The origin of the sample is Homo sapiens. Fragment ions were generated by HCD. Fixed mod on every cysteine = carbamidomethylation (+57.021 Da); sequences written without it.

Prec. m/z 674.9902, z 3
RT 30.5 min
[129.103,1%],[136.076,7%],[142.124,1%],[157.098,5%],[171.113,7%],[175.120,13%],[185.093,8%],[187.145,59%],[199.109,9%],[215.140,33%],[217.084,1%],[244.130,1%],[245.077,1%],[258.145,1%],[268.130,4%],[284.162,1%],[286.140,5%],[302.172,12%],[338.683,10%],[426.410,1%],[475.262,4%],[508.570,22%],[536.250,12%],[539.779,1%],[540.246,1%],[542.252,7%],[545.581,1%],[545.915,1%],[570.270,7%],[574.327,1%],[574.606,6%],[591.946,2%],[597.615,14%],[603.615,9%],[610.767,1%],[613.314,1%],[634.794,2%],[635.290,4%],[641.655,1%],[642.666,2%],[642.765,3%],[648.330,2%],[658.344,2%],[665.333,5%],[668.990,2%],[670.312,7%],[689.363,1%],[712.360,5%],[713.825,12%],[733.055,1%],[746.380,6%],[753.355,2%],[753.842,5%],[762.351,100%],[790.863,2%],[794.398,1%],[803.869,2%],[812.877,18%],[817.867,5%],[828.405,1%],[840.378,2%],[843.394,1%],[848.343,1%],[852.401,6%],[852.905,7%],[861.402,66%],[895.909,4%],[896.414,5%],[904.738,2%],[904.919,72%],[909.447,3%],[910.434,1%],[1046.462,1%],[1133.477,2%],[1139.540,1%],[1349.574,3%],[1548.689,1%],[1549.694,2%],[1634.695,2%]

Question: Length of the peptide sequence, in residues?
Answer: Residue count: 18.

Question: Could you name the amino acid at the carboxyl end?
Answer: Methionine (M)

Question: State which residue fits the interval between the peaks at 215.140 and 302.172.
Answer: A residue mass of 87.032, that of serine (S), matches the observed gap of 87.032.

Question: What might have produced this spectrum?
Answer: TLSPTPSAEGYQDVRDRM
Reliability: 99%
Lower-ranked matches: -

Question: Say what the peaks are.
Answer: 136.076 [imm Y]; 157.098 [internal SP-CO]; 171.113 [internal PT-CO]; 185.093 [internal SP]; 187.145 [a2]; 199.109 [internal PT]; 215.140 [b2]; 268.130 [internal SPT-H2O]; 284.162 [b3-H2O]; 286.140 [internal SPT]; 302.172 [b3]; 338.683 [y5++]; 570.270 [y9++]; 574.606 [y15+++]; 603.615 [y16+++]; 634.794 [y10++]; 658.344 [y5-H2O]; 668.990 [p-H2O+++]; 670.312 [y11++]; 713.825 [y12++]; 753.842 [y13-NH3++]; 762.351 [y13++]; 803.869 [y14-H2O++]; 812.877 [y14++]; 852.401 [y15-H2O++]; 852.905 [y15-H2O++ 13C]; 861.402 [y15++]; 895.909 [y16-H2O++]; 896.414 [y16-NH3++]; 904.919 [y16++]; 1139.540 [y9]